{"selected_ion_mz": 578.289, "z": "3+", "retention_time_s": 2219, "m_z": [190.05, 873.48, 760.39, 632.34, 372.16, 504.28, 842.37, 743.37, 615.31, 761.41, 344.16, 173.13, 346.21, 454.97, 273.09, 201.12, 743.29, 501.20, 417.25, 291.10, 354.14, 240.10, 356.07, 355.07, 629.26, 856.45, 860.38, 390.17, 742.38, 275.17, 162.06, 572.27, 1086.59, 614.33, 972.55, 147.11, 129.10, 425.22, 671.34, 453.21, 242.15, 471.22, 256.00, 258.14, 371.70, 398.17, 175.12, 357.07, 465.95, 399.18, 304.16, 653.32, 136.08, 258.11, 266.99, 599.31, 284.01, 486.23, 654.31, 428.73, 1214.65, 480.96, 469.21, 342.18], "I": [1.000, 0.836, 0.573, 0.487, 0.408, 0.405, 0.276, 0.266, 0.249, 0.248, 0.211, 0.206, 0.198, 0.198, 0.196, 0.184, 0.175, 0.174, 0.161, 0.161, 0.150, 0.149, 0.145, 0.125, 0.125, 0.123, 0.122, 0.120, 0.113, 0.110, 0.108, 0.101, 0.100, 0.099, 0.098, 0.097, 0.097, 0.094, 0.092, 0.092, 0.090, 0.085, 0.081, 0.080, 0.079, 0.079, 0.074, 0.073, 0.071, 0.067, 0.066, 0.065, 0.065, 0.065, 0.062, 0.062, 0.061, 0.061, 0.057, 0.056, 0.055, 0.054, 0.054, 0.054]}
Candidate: (+42.01)-M(+15.99)TVEQNVLQQSAAQK
Assignment confidence: secure, 99%
Competing matches: none in contention
Explained intensity: 75%
Protein match: Ubiquitin carboxyl-terminal hydrolase 25 (USP25, Q9UHP3)
Location: 1-15
Species: Homo sapiens
Measured neutral mass: 1731.845 Da
Order not fixed by the main ion series: none
Ion assignments: 190.05: b1, 873.48: y8, 760.39: y7, 632.34: y6, 372.16: b3-H2O, 504.28: y5, 842.37: b7-H2O, 743.37: y7-NH3, 615.31: y6-NH3, 173.13: internal TV-CO, 346.21: y3, 273.09: b2-H2O, 201.12: internal TV, 501.20: b4-H2O, 417.25: y4, 291.10: b2, 240.10: internal EQ-H2O, 629.26: b5-H2O, 856.45: y8-NH3, 860.38: b7, 390.17: b3, 742.38: y7-H2O, 275.17: y2, 162.06: a1, 1086.59: y10, 614.33: y6-H2O, 972.55: y9, 147.11: y1, 129.10: y1-H2O, 242.15: internal LQ, 471.22: internal VEQN, 258.14: y2-NH3, 371.70: y7-H2O++, 258.11: internal EQ, 599.31: y11-NH3++, 428.73: y8-NH3++, 1214.65: y11, 342.18: internal QNV

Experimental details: Sample species: Homo sapiens. The digesting enzyme was trypsin. Peptides were fragmented with HCD.